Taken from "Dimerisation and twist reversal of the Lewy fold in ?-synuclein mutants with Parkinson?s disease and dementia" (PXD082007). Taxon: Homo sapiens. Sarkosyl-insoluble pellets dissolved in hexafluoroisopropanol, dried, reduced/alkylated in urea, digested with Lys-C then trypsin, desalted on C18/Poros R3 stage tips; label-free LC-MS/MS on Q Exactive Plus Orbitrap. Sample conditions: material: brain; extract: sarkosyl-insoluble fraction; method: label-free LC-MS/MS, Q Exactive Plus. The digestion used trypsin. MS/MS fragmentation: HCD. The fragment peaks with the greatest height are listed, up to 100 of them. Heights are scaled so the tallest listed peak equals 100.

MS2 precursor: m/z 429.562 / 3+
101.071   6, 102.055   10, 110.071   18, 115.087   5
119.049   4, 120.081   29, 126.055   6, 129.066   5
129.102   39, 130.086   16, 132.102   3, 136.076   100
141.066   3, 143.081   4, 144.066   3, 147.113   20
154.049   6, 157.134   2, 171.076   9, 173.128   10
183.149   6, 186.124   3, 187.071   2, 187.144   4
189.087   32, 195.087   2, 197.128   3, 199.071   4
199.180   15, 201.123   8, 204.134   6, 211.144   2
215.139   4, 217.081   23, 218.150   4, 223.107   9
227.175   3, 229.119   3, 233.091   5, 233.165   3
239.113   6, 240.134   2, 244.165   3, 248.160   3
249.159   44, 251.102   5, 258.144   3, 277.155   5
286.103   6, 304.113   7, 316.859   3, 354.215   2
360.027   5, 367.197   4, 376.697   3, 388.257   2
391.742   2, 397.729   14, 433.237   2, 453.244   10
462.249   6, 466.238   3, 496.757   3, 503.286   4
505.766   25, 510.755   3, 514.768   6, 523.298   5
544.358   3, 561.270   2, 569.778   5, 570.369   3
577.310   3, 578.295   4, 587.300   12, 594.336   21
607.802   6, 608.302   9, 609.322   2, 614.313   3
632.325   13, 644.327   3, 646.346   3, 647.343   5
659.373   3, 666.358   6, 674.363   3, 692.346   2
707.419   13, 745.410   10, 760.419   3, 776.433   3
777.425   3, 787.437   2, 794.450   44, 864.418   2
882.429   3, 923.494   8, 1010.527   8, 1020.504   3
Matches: {"LYSESLARYGK": 0.99}
Modified residues: none
Backbone bonds with an ion: 10 of 10
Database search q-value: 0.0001
Precursor neutral mass: 1285.664 Da
Fragment annotation:
Imm-E	102.055
y1-H2O	129.102
y1-NH3	130.086
Imm-Y	136.076
y1	147.113
int(SL-CO)	173.128
y2-H2O	186.124
int(SE-CO)	189.087
int(SE-H2O)	199.071
int(SL)	201.123
y2	204.134
int(SE)	217.081
int(YS-CO)	223.107
int(YS-H2O)	233.091
a2	249.159
int(YS)	251.102
b2	277.155
int(SES-H2O)	286.103
int(SES)	304.113
y6++	354.215
y3	367.197
y7++	397.729
y8-H2O++	453.244
y8++	462.249
y9-H2O++	496.757
y9++	505.766
y4	523.298
y5-NH3	577.310
y10-H2O++	578.295
y10++	587.300
y5	594.336
y6	707.419
y7-H2O	776.433
y7-NH3	777.425
y7	794.450
y8	923.494
y9	1010.527